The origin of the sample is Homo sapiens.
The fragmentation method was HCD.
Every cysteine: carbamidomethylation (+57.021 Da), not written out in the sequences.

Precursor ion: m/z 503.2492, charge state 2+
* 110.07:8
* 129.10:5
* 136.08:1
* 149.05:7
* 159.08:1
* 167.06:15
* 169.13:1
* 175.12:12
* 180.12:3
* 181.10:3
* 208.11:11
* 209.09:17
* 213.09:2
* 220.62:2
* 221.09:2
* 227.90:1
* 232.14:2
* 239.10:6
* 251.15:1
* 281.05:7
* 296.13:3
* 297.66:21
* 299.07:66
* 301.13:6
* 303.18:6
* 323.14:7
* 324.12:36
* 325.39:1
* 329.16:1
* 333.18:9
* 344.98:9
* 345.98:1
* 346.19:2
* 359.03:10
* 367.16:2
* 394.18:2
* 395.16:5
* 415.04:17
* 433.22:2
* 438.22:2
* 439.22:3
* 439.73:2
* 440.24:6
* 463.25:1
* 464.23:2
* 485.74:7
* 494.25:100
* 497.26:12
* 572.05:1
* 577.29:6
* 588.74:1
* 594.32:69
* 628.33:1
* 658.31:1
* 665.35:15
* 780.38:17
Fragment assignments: 175.12 = y1, 303.18 = y2, 440.24 = y3, 497.26 = y4, 594.32 = y5, 297.66 = y5^2, 665.35 = y6, 333.18 = y6^2, 780.38 = y7, 439.22 = y8^2, 577.29 = y5-17, 208.11 = b2-18, 209.09 = b2-17, 323.14 = b3-18, 324.12 = b3-17, 394.18 = b4-18, 395.16 = b4-17, 494.25 = precursor-18^2, 213.09 = internal PD, 110.07 = Imm-H
Best candidate: QPDAPGHQR
Probability correct: 99%
Alternatives: none
Elemental formula: C41H64N16O14 | Backbone bonds with an ion: 8 of 8 | From protein: Vascular endothelial growth factor B (VEGFB, P49765) | Position in protein: 25-33 | Taxon: Homo sapiens | Residues whose order the peaks leave open: none